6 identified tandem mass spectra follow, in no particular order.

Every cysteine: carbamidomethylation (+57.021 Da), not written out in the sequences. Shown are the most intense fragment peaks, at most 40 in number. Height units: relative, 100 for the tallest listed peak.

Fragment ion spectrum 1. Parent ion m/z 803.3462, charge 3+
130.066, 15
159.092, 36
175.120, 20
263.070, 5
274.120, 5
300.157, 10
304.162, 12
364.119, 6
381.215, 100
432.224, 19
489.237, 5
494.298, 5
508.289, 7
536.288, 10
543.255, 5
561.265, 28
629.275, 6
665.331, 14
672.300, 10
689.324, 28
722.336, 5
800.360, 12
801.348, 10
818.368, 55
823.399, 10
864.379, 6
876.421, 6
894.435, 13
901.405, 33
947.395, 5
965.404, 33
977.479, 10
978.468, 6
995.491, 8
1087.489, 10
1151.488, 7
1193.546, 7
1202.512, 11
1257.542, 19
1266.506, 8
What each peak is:
175.120,y1
304.162,y2
432.224,y3
561.265,y4
689.324,y5
818.368,y6
965.404,y7
1151.488,y8
1266.506,y9
300.157,b3
536.288,b5
665.331,b6
722.336,b7
823.399,b8
894.435,b9
995.491,b10
1257.542,b12
629.275,b12^2
543.255,y4-H2O
672.300,y5-NH3
800.360,y6-H2O
801.348,y6-NH3
901.405,y7-CH4SO
947.395,y7-H2O
1087.489,y8-CH4SO
1202.512,y9-CH4SO
381.215,b4-H2O
876.421,b9-H2O
977.479,b10-H2O
489.237,b10-H2O^2
1193.546,b12-CH4SO
508.289,a5
263.070,int(M[Oxidation]D)
364.119,int(TM[Oxidation]D)
159.092,imm(W)
Sequence: IGEVHEGTATM[Oxidation]DWM[Oxidation]EQEQER [almost certain]
Modified residues: oxidation on M11 and oxidation on M14; Neutral mass: 2407.017 Da; Residues whose order the peaks leave open: I1-E3, V4-H5

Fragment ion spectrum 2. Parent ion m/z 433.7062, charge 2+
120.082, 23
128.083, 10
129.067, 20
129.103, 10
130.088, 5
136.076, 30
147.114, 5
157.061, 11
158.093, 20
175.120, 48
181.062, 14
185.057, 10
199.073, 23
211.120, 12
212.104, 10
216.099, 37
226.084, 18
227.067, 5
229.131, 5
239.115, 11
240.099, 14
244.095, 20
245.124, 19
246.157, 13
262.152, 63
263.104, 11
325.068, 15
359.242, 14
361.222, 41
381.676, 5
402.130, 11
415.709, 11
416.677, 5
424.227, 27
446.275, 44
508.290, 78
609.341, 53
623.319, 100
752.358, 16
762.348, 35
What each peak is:
175.120,y1
262.152,y2
361.222,y3
508.290,y4
623.319,y5
752.358,y6
244.095,b2
158.093,y1-NH3
245.124,y2-NH3
226.084,b2-H2O
227.067,b2-NH3
216.099,a2
263.104,int(DF)
120.082,imm(F)
Sequence: NEDFVSR [almost certain]
Modified residues: none; Neutral mass: 865.398 Da; Residues whose order the peaks leave open: none

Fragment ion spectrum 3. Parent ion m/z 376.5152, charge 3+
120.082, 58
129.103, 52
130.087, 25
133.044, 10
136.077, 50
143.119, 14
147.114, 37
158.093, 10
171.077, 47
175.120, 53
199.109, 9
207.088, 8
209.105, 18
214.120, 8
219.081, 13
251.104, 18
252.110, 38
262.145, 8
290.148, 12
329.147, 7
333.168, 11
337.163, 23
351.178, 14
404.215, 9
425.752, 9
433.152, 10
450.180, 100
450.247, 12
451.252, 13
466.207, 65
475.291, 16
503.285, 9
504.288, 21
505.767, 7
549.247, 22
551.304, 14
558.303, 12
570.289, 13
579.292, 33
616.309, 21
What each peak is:
175.120,y1
290.148,y2
450.180,y3
549.247,y4
252.110,b2
351.178,b3
466.207,b4
579.292,b5
158.093,y1-NH3
433.152,y3-NH3
333.168,b3-H2O
329.147,int(NVD)
133.044,imm(C(cam))
Sequence: HNVDLVCDR [almost certain]
Modified residues: only the fixed ones; Neutral mass: 1126.524 Da; Residues whose order the peaks leave open: H1-N2

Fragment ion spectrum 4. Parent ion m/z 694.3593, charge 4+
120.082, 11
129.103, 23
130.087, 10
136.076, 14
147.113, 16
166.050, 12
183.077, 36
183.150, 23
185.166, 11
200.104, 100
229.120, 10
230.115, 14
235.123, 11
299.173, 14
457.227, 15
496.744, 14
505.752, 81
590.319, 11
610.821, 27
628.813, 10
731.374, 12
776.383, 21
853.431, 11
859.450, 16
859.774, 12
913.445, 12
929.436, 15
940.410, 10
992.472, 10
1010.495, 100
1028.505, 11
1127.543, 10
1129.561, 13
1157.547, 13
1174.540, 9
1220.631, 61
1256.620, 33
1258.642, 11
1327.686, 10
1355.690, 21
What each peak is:
147.113,y1
590.319,y5
776.383,y7
913.445,y8
457.227,y8^2
1010.495,y9
505.752,y9^2
1220.631,y11
610.821,y11^2
200.104,b2
299.173,b3
1127.543,b10
129.103,y1-H2O
130.087,y1-NH3
496.744,y9-H2O^2
183.077,b2-NH3
229.120,int(VE)
230.115,int(TGA)
Sequence: AQVEEDLREGVTGAVPIPHADEGKEK [highly likely]
Modified residues: none; Neutral mass: 2773.408 Da; Residues whose order the peaks leave open: A1-Q2, E4-G10, V11-V15, P16-I17, A20-D21, E22-E25

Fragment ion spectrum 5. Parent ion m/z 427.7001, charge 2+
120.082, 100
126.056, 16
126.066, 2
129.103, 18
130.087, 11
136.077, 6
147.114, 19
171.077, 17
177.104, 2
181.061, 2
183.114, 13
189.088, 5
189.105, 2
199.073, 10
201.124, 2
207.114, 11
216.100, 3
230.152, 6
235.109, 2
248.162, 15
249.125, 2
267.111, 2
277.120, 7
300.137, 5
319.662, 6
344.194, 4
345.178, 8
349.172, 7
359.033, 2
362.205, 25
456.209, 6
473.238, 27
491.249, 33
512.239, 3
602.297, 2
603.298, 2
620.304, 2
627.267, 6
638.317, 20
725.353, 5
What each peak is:
147.114,y1
248.162,y2
362.205,y3
491.249,y4
638.317,y5
319.662,y5^2
725.353,y6
129.103,y1-H2O
130.087,y1-NH3
230.152,y2-H2O
344.194,y3-H2O
345.178,y3-NH3
473.238,y4-H2O
620.304,y5-H2O
199.073,b2-H2O
189.088,a2
207.114,int(SF-CO)
216.100,int(NT)
235.109,int(SF)
249.125,int(FE-CO)
277.120,int(FE)
120.082,imm(F)
Sequence: ESFENTK [almost certain]
Modified residues: none; Neutral mass: 853.386 Da; Residues whose order the peaks leave open: none

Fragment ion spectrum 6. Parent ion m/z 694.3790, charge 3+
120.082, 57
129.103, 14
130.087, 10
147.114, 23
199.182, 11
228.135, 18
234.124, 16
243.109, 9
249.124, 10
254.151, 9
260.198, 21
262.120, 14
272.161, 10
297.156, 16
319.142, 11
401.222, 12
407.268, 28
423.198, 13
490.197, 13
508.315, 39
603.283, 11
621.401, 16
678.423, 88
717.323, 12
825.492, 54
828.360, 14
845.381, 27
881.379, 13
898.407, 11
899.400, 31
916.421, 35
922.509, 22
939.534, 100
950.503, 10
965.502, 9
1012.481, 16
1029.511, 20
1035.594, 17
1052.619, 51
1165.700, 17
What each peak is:
147.114,y1
260.198,y2
407.268,y3
508.315,y4
621.401,y5
678.423,y6
825.492,y7
939.534,y8
1052.619,y9
1165.700,y10
490.197,b5
603.283,b6
717.323,b7
845.381,b8
916.421,b9
1029.511,b10
129.103,y1-H2O
130.087,y1-NH3
922.509,y8-NH3
1035.594,y9-NH3
828.360,b8-NH3
898.407,b9-H2O
899.400,b9-NH3
1012.481,b10-NH3
228.135,int(LN)
234.124,int(NF-CO)
243.109,int(NQ)
249.124,int(TF)
254.151,int(GLT-H2O)
262.120,int(NF)
272.161,int(GLT)
319.142,int(NFG)
120.082,imm(F)
Sequence: GDGLM[Oxidation]LNQALINFGLTFLK [almost certain]
Modified residues: oxidation on M5; Neutral mass: 2080.115 Da; Residues whose order the peaks leave open: G1-M5

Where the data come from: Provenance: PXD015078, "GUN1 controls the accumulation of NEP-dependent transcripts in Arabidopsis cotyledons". Organism: Arabidopsis thaliana. Protease for the digest: trypsin. Acquired on Q Exactive.